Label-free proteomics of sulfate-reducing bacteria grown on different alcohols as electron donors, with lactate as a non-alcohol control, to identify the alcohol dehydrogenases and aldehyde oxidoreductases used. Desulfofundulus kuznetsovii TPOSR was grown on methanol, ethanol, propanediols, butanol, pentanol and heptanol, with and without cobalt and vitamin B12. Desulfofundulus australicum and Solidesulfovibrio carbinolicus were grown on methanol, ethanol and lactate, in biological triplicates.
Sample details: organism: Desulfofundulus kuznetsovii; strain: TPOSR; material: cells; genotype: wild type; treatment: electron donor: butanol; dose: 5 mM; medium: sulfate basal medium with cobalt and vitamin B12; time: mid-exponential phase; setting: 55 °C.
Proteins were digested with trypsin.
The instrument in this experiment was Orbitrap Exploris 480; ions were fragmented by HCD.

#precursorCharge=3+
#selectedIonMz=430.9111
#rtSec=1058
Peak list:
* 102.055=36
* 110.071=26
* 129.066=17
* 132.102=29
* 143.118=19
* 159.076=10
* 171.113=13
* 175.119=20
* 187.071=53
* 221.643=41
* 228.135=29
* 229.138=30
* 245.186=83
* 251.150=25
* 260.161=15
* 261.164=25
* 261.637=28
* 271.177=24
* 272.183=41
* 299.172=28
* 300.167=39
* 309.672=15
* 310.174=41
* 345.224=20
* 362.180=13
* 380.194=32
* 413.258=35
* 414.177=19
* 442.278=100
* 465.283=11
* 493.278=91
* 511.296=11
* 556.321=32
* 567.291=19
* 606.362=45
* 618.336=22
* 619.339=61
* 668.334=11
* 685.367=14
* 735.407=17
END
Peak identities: 442.278 is y4; 493.278 is b4; 606.362 is b5; 221.643 is y4(2+); 102.055 is E immonium; 380.194 is b3; 556.321 is y5; 110.071 is H immonium; 251.150 is b2; 345.224 is y3; 175.119 is y1; 735.407 is b6; 685.367 is y6; 362.180 is b3-18; 465.283 is a4; 668.334 is y6-17
Best candidate: HLELIENPAVR (0.99)
PTMs: none
Molecular formula: C57H95N17O17
Calculated mass: 1289.7092 Da
Error: +1.8 ppm
Explained intensity: 43%
Backbone bonds with an ion: 8 of 10